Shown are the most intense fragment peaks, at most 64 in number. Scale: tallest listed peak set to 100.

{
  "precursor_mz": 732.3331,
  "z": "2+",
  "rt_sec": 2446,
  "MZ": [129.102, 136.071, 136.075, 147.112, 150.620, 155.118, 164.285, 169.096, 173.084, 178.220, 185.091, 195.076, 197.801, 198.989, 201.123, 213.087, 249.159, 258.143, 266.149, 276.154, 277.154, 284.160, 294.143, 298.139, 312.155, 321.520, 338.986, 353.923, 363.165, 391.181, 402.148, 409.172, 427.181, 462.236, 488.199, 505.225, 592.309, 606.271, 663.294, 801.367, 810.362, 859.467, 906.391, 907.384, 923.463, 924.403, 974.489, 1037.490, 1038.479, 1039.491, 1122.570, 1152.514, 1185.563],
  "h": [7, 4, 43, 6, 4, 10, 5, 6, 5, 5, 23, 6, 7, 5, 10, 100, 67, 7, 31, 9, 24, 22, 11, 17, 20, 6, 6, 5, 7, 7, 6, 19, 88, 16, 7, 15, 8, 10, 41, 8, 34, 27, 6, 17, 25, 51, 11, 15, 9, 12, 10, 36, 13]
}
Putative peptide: [Delta:H(2)C(2)]-EGVDINFGTNDEK - 85%
Modifications: an acetaldehyde adduct on the N-terminus | Error: -4.1 ppm | Explained intensity: 58% | Backbone bonds with an ion: 11 of 12 | Protein's organism: Flavobacterium johnsoniae
Marked peaks: 213.087 b2; 427.181 b4; 924.403 y8; 663.294 y6; 1152.514 y10; 810.362 y7; 185.091 a2; 284.160 a3; 312.155 b3; 409.172 b4-H2O; 907.384 y8-NH3; 505.225 y4; 1037.490 y9; 294.143 b3-H2O; 606.271 y5; 276.154 y2; 391.181 y3; 258.143 y2-H2O; 488.199 y4-NH3; 129.102 y1-H2O; 195.076 b2-H2O; 147.112 y1; 906.391 y8-H2O

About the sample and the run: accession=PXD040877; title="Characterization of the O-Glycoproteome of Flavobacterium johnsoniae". Biological source: Flavobacterium johnsoniae UW101. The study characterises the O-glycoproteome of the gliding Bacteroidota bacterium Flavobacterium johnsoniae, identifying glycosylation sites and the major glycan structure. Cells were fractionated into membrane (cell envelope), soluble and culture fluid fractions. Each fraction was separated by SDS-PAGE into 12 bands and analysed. Proteins were cut into peptides with trypsin. Spectra were acquired on Orbitrap Fusion Lumos.